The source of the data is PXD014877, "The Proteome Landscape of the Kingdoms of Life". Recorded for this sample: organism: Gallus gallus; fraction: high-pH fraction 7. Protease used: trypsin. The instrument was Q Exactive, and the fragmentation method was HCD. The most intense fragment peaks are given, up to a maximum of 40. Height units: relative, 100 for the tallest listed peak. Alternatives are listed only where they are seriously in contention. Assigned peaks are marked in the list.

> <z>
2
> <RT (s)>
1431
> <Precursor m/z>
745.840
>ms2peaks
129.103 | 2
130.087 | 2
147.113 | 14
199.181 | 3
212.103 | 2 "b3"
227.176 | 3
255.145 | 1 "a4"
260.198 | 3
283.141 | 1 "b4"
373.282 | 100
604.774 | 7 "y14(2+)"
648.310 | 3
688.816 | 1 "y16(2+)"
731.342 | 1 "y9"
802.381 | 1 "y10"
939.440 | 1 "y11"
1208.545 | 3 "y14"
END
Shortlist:
#1 GGPAPGDHAGAAEGGGGR [0.90]
Theoretical neutral mass: 1489.6658 Da
Cleavages seen: 6 of 17
Source protein: NHS like 1 (NHSL1, A0A8V0XJ36)
Residues: 25-42
Neutral mass: 1489.665 Da